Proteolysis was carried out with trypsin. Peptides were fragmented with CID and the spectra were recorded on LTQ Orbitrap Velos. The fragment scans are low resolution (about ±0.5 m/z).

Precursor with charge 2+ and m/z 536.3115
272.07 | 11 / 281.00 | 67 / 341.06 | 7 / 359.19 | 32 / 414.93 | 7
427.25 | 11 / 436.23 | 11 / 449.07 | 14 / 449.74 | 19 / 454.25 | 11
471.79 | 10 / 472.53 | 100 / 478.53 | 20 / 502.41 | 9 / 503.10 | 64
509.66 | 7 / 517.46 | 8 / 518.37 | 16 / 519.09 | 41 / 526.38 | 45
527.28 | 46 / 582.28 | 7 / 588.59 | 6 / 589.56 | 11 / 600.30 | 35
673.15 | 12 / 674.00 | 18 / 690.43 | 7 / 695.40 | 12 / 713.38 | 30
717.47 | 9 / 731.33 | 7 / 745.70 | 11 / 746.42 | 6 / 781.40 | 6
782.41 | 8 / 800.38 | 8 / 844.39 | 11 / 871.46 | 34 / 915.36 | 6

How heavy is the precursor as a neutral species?
The calculation (m/z − 1.00728) × 2 returns 1070.608 Da.

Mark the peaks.
272.07 y2+ | 341.06 b4-H2O+ | 359.19 y3+ or b4+ | 427.25 y8-H2O++ | 436.23 y8++ | 454.25 b5-H2O+ or y4-H2O+ | 527.28 precursor-H2O++ | 600.30 y5+ | 695.40 b7-H2O+ or y6-H2O+ | 713.38 y6+ | 782.41 b8-H2O+ | 800.38 b8+ | 871.46 y8+

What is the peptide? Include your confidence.
SLGTIQISPR [0.99]

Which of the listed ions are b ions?
b8.

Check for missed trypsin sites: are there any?
Count: 0.

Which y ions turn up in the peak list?
y2, y5, y6 and y8.

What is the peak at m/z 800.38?
For m/z 800.38, the assignment is b8+: the first 8 residues (SLGTIQIS), charge 1+.